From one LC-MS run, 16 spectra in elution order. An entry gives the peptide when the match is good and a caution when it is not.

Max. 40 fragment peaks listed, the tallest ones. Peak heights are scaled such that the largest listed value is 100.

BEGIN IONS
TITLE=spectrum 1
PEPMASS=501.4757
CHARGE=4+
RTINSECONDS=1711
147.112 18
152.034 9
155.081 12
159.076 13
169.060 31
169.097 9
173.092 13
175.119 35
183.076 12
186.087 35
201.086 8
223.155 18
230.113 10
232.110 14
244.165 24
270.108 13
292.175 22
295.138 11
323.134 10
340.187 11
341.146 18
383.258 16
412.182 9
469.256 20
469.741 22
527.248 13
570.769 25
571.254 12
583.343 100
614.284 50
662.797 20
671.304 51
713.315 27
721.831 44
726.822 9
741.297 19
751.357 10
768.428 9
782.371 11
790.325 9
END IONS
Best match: no reliable match

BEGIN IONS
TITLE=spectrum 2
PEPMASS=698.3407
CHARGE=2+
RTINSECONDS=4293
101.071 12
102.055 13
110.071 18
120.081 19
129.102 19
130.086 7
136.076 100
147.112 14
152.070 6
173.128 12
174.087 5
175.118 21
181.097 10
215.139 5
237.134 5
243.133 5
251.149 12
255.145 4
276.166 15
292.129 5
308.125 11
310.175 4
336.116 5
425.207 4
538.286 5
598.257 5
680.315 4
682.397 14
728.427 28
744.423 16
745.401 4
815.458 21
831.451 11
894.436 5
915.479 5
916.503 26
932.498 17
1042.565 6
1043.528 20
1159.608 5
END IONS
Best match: GDYQTSP(ox)LLETR
Est. probability: 0.65
Fragment annotation:
m/z 101.071: immonium Q
m/z 102.055: immonium E
m/z 136.076: immonium Y
m/z 175.118: y1
m/z 215.139: int. LE-CO
m/z 243.133: int. LE
m/z 276.166: y2
m/z 292.129: int. YQ
m/z 308.125: a3
m/z 336.116: b3
m/z 744.423: y6
m/z 831.451: y7
m/z 915.479: y8-NH3
m/z 932.498: y8
m/z 1043.528: y9-NH3

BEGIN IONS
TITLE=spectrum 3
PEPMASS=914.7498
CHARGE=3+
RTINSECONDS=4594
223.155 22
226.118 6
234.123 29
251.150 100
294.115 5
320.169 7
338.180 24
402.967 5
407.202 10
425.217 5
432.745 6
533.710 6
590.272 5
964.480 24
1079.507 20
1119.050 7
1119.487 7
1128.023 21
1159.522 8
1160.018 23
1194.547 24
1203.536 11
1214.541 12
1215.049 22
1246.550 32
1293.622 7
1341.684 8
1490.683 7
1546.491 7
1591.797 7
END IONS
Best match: LHSSPQM(ox)AAQHNMVDDGSGGVEIW(kyn)R
Est. probability: 0.20
Other candidates: LHSSPQMAAQHNM(ox)VDDGSGGVEIW(kyn)R (0.15)
These differ only in where the modification sits.
Fragment annotation (top candidate):
m/z 223.155: a2
m/z 226.118: int. PQ
m/z 251.150: b2
m/z 320.169: b3-H2O
m/z 338.180: b3
m/z 407.202: b4-H2O
m/z 425.217: b4
m/z 964.480: y9
m/z 1079.507: y10
m/z 1159.522: y21++
m/z 1194.547: y11
m/z 1246.550: y23++
m/z 1293.622: y12

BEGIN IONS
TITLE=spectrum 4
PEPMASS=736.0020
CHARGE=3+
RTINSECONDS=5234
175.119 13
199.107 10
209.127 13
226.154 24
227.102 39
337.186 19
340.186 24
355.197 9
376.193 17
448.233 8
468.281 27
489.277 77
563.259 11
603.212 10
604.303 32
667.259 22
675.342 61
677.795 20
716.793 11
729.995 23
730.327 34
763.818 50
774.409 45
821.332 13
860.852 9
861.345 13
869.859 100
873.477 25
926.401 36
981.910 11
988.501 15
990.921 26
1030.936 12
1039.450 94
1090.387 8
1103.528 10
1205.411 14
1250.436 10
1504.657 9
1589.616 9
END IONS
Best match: KPELPDGDNDDDVVADISNR and a sodium ion in place of a proton (+21.982 Da), position not fixed by the fragments
Est. probability: 0.90
From protein: Scinderin (Scin, Q60604)
Taxon: Mus musculus
Fragment annotation:
m/z 175.119: y1
m/z 199.107: int. PE-CO
m/z 209.127: b2-NH3
m/z 226.154: b2
m/z 227.102: int. PE
m/z 337.186: b3-H2O
m/z 340.186: int. PEL
m/z 355.197: b3
m/z 376.193: y3
m/z 468.281: b4
m/z 489.277: y4
m/z 604.303: y5
m/z 667.259: b12++
m/z 675.342: y6
m/z 716.793: b13++
m/z 729.995: p-H2O+++
m/z 730.327: p-NH3+++
m/z 774.409: y7
m/z 821.332: y15++
m/z 860.852: y16-H2O++
m/z 861.345: y16-NH3++
m/z 869.859: y16++
m/z 873.477: y8
m/z 926.401: y17++
m/z 981.910: y18-H2O++
m/z 988.501: y9
m/z 990.921: y18++
m/z 1030.936: y19-NH3++
m/z 1039.450: y19++
m/z 1103.528: y10
m/z 1504.657: y14

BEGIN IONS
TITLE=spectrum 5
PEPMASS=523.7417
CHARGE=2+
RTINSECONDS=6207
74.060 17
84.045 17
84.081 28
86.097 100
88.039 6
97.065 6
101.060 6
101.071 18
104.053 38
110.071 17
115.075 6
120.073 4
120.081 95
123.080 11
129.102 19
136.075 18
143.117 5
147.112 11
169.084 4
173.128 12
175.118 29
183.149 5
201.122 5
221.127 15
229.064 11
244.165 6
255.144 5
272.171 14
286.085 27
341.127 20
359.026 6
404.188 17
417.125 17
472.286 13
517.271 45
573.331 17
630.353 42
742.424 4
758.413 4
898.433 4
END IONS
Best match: MN(-nh3)GMLLNDR
Est. probability: 0.70
Fragment annotation:
m/z 86.097: immonium L/I
m/z 88.039: immonium D
m/z 104.053: immonium M
m/z 175.118: y1
m/z 229.064: b2
m/z 286.085: b3
m/z 404.188: y3
m/z 417.125: b4
m/z 517.271: y4
m/z 630.353: y5

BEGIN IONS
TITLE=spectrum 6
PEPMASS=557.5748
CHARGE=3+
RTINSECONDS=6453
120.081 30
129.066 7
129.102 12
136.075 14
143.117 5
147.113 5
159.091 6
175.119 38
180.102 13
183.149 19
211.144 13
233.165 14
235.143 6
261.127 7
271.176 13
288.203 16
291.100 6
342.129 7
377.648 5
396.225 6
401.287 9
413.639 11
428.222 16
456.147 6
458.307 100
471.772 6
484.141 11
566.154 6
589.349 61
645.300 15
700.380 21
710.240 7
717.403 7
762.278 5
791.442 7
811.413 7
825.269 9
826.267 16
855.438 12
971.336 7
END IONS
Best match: IM(ox)GIPEDEQMGLLR, carrying an iron(III) ion in place of three protons (+52.911 Da) at an undetermined site
Est. probability: 0.90
From protein: Myosin-9 (Myh9, Q8VDD5)
Taxon: Mus musculus
Fragment annotation:
m/z 175.119: y1
m/z 183.149: int. IP-CO
m/z 211.144: int. IP
m/z 261.127: b2
m/z 271.176: y2-NH3
m/z 288.203: y2
m/z 401.287: y3
m/z 458.307: y4
m/z 589.349: y5
m/z 700.380: y6-NH3
m/z 710.240: b6
m/z 717.403: y6
m/z 825.269: b7

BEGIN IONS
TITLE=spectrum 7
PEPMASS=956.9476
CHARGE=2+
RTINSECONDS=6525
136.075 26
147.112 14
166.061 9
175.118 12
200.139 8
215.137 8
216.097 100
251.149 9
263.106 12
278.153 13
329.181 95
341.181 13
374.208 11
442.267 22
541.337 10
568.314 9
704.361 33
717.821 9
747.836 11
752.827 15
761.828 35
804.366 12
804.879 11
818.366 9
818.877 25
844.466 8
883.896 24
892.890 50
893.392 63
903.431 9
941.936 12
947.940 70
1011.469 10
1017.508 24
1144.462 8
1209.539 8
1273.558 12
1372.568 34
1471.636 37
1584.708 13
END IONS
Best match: SQLIVVEEGSEPSELMK plus a calcium ion in place of two protons (+37.947 Da), site not determined
Est. probability: 0.90
From protein: Scinderin (Scin, Q60604)
Taxon: Mus musculus
Fragment annotation:
m/z 147.112: y1
m/z 216.097: b2
m/z 278.153: y2
m/z 329.181: b3
m/z 374.208: y3-NH3
m/z 442.267: b4
m/z 541.337: b5
m/z 704.361: y6
m/z 947.940: p-H2O++
m/z 1144.462: y10
m/z 1209.539: b11
m/z 1372.568: y12
m/z 1471.636: y13
m/z 1584.708: y14

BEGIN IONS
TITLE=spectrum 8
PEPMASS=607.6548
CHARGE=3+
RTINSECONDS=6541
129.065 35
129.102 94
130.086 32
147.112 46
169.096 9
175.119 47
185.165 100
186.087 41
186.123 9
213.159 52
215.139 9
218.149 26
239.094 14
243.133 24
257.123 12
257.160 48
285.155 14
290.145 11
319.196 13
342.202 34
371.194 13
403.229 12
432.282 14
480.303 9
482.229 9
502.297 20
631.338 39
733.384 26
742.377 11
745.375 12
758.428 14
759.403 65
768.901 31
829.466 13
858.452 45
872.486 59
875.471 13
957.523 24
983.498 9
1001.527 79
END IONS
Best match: AGGVASGLNHVLTN(-nh3)DLTAK
Est. probability: 0.70
Fragment annotation:
m/z 129.065: b2
m/z 129.102: y1-H2O
m/z 130.086: y1-NH3
m/z 147.112: y1
m/z 186.087: b3
m/z 218.149: y2
m/z 257.160: a4
m/z 285.155: b4
m/z 319.196: y3
m/z 432.282: y4
m/z 482.229: b7-H2O
m/z 733.384: y14++
m/z 745.375: y7
m/z 768.901: y15++
m/z 858.452: y8
m/z 957.523: y9

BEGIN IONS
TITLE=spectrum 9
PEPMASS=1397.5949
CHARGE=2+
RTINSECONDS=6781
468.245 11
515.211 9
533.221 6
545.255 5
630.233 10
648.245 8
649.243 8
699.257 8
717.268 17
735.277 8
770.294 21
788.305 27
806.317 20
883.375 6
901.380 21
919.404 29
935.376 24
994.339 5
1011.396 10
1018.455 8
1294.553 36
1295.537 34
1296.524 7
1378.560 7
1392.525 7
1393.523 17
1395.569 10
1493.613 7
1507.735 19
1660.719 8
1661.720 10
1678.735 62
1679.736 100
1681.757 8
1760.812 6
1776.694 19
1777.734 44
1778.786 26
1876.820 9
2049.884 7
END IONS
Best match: DSASDTASAIVPSVTPSVDS(ph)DDESFSK
Est. probability: 0.75
Other candidates: DSASDTASAIVPSVTPSVDSDDESFS(ph)K (0.05); DSASDTASAIVPSVTPSVDSDDES(ph)FSK (0.05)
These differ only in where the modification sits.
From protein: Rab11 family-interacting protein 1 (Rab11fip1, Q9D620)
Taxon: Mus musculus
Fragment annotation (top candidate):
m/z 468.245: y4
m/z 630.233: b7-H2O
m/z 648.245: b7
m/z 717.268: b8-H2O
m/z 735.277: b8
m/z 788.305: b9-H2O
m/z 806.317: b9
m/z 901.380: b10-H2O
m/z 919.404: b10
m/z 994.339: y8
m/z 1011.396: y9-H3PO4
m/z 1018.455: b11
m/z 1294.553: y12-H3PO4
m/z 1392.525: y12
m/z 1395.569: y13-H3PO4
m/z 1678.735: y16-H3PO4
m/z 1679.736: y16-H3PO4 13C
m/z 1776.694: y16

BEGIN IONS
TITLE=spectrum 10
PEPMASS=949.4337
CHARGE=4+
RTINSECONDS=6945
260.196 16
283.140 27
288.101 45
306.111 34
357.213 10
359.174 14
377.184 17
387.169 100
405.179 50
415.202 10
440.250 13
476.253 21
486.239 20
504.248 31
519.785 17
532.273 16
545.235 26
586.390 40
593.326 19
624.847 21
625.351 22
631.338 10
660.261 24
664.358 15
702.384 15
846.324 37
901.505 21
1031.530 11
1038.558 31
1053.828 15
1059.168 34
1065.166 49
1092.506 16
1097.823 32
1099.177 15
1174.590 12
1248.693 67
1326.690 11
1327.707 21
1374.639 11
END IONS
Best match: M(ox)ASVVPGQFDDADSSDS(ph)ENKELQPIHAEDGGVLLK
Est. probability: 0.30
Other candidates: M(ox)ASVVPGQFDDADSS(ph)DSENKELQPIHAEDGGVLLK (0.30); M(ox)ASVVPGQFDDADS(ph)SDSENKELQPIHAEDGGVLLK (0.25)
These differ only in where the modification sits.
From protein: Serine/threonine-protein kinase RIO1 (Riok1, Q922Q2)
Taxon: Mus musculus
Fragment annotation (top candidate):
m/z 260.196: y2
m/z 283.140: int. PGQ
m/z 288.101: b3-H2O
m/z 306.111: b3
m/z 357.213: int. ASVV
m/z 377.184: a4
m/z 387.169: b4-H2O
m/z 405.179: b4
m/z 440.250: b5-CH4SO
m/z 476.253: a5
m/z 486.239: b5-H2O
m/z 504.248: b5
m/z 519.785: y10++
m/z 545.235: int. PGQFD
m/z 586.390: y6
m/z 624.847: y12++
m/z 625.351: y12++ 13C
m/z 660.261: int. PGQFDD
m/z 901.505: y9
m/z 1038.558: y10
m/z 1097.823: y30+++
m/z 1174.590: y22-H3PO4++
m/z 1248.693: y12

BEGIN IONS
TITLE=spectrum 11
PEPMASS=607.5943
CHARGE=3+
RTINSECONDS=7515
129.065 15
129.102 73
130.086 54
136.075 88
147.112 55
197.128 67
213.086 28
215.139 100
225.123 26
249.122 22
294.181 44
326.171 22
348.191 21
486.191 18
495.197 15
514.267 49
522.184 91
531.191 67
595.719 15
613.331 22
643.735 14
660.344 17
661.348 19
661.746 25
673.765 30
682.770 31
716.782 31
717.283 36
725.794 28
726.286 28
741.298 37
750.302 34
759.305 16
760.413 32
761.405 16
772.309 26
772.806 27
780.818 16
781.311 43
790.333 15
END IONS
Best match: ELQGYESTDFVGYFK with a calcium ion in place of two protons (+37.947 Da) (unlocalised)
Est. probability: 0.40
Fragment annotation:
m/z 129.102: y1-H2O
m/z 130.086: y1-NH3
m/z 136.075: immonium Y
m/z 147.112: y1
m/z 215.139: a2
m/z 225.123: b2-H2O
m/z 249.122: y4-NH3++
m/z 294.181: y2
m/z 514.267: y4
m/z 613.331: y5
m/z 716.782: y12-H2O++
m/z 717.283: y12-NH3++
m/z 725.794: y12++
m/z 760.413: y6
m/z 780.818: y13-H2O++
m/z 781.311: y13-NH3++

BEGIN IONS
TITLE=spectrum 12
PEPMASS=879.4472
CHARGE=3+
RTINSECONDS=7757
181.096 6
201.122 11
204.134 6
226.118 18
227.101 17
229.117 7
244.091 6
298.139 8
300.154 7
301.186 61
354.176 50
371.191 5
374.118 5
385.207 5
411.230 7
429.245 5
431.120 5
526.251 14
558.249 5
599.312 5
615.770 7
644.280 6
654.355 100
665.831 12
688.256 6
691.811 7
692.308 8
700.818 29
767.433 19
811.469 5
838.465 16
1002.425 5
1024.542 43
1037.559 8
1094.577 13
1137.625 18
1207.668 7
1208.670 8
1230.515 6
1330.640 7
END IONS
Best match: QN(deam)GM(ox)KEPEALDLGVLGEALPQQPGK
Est. probability: 0.98
Mods: deamidation on N2 and oxidation on M4
Precursor error: +1.3 ppm
From protein: Epsin-3 (Epn3, Q91W69)
Taxon: Mus musculus
Fragment annotation:
m/z 201.122: int. LD-CO
m/z 204.134: y2
m/z 226.118: int. PQ
m/z 227.101: int. EP
m/z 229.117: int. LD
m/z 244.091: b2
m/z 298.139: int. PEA
m/z 300.154: int. ALD
m/z 301.186: y3
m/z 354.176: int. PQQ
m/z 371.191: int. LGEA
m/z 385.207: int. DLGV
m/z 411.230: y8-NH3++
m/z 429.245: y4
m/z 431.120: b4-NH3
m/z 526.251: int. PEALD
m/z 558.249: b10++
m/z 615.770: b11++
m/z 654.355: y6
m/z 688.256: b6-NH3
m/z 691.811: b13-H2O++
m/z 692.308: b13-NH3++
m/z 700.818: b13++
m/z 767.433: y7
m/z 838.465: y8
m/z 1002.425: b9
m/z 1024.542: y10
m/z 1137.625: y11
m/z 1230.515: b11

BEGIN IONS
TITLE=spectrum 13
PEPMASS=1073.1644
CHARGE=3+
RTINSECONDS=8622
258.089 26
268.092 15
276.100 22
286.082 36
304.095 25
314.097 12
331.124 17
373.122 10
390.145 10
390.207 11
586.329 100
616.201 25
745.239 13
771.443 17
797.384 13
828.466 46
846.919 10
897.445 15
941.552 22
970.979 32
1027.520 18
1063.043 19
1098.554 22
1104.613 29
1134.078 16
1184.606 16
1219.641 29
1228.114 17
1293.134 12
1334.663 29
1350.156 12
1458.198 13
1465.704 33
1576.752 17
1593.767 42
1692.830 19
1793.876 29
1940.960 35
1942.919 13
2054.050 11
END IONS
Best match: E(me)C(cam)SQDESTAAAIFTVQMDDYLGGKPVQSR
Est. probability: 0.90
Mods: methylation on E1 and carbamidomethylation on C2
Precursor error: +0.3 ppm
From protein: Scinderin (Scin, Q60604)
Taxon: Mus musculus
Fragment annotation:
m/z 276.100: a2
m/z 286.082: b2-H2O
m/z 304.095: b2
m/z 331.124: int. SQD
m/z 390.207: y3
m/z 586.329: y5
m/z 616.201: b5-H2O
m/z 745.239: b6-H2O
m/z 771.443: y7
m/z 797.384: y14++
m/z 828.466: y8
m/z 846.919: y15++
m/z 897.445: y16++
m/z 941.552: y9
m/z 970.979: y17++
m/z 1027.520: y18++
m/z 1063.043: y19++
m/z 1098.554: y20++
m/z 1104.613: y10
m/z 1134.078: y21++
m/z 1184.606: y22++
m/z 1219.641: y11
m/z 1228.114: y23++
m/z 1334.663: y12
m/z 1350.156: y25++
m/z 1465.704: y13
m/z 1576.752: y14-NH3
m/z 1593.767: y14
m/z 1692.830: y15
m/z 1793.876: y16
m/z 1940.960: y17
m/z 2054.050: y18

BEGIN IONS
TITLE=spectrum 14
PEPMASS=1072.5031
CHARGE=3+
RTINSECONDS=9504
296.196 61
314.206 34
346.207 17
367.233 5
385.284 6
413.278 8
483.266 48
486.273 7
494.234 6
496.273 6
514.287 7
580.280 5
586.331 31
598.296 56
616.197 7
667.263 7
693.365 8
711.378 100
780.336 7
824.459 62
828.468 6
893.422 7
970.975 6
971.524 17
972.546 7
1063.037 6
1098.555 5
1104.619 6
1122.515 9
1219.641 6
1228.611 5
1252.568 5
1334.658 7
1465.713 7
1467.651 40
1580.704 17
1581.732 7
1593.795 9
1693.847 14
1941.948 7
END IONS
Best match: VTLVAEENPFSM(ox)GMLLSEEC(triox)FILDHGAAK
Est. probability: 0.20
Other candidates: VTLVAEENPFSMGM(ox)LLSEEC(triox)FILDHGAAK (0.20)
These differ only in where the modification sits.
Fragment annotation (top candidate):
m/z 296.196: b3-H2O
m/z 314.206: b3
m/z 346.207: y4
m/z 413.278: b4
m/z 483.266: y5
m/z 486.273: y9++
m/z 580.280: y6-H2O
m/z 598.296: y6
m/z 693.365: y7-H2O
m/z 711.378: y7
m/z 824.459: y8
m/z 971.524: y9
m/z 1122.515: y10
m/z 1467.651: y13
m/z 1580.704: y14

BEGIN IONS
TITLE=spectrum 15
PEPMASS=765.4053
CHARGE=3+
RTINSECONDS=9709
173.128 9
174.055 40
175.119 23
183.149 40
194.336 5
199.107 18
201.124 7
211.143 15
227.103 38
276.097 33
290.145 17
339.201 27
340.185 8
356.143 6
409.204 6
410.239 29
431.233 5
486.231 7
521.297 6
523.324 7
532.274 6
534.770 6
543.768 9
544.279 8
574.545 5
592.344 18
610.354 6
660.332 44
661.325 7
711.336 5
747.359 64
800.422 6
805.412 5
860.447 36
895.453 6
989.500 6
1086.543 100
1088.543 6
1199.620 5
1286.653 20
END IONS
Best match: GW(diox)PIPLQALSLPELSGALEDR
Est. probability: 0.85
Mods: dioxidation on W2
Precursor error: -0.6 ppm
From protein: Ankyrin repeat and SAM domain-containing protein 3 (Anks3, Q9CZK6)
Taxon: Mus musculus
Fragment annotation:
m/z 173.128: int. LS-CO
m/z 175.119: y1
m/z 183.149: int. PI-CO
m/z 199.107: int. PE-CO
m/z 201.124: int. LS
m/z 211.143: int. PI
m/z 227.103: int. PE
m/z 276.097: b2
m/z 290.145: y2
m/z 339.201: int. PLQ
m/z 340.185: int. LPE
m/z 410.239: int. PLQA
m/z 486.231: b4
m/z 523.324: int. PLQAL
m/z 532.274: y4
m/z 534.770: y10-H2O++
m/z 543.768: y10++
m/z 610.354: int. PLQALS
m/z 660.332: y6
m/z 747.359: y7
m/z 860.447: y8
m/z 895.453: b8
m/z 989.500: y9
m/z 1086.543: y10
m/z 1199.620: y11
m/z 1286.653: y12

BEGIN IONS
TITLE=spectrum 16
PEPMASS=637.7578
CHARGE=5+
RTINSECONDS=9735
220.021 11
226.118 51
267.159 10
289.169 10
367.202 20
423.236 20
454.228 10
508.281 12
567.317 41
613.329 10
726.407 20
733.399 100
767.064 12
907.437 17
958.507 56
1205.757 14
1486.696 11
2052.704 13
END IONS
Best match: LILWEAPPLGAGGGTLLPGAVELPQPQFVSR as its M+1 isotope
Est. probability: 0.60
Fragment annotation:
m/z 226.118: int. PQ
m/z 367.202: y6++
m/z 454.228: int. PGAVE
m/z 508.281: y4
m/z 726.407: b6
m/z 733.399: y6
m/z 958.507: y8

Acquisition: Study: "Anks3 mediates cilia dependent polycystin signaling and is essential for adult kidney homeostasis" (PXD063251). The sample was prepared from Mus musculus. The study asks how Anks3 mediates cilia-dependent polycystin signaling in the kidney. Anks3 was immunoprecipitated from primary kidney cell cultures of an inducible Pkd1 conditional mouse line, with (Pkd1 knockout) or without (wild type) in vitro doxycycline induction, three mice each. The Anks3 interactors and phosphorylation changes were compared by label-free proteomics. Conditions of this sample: strain: Pkd1 flox/flox; Pax8rtTA; TetOCre; material: primary kidney cell culture; extract: anti-Anks3 immunoprecipitate, 75 kDa gel band. Digestion protease: trypsin. What were the spectra measured on? Q Exactive Plus.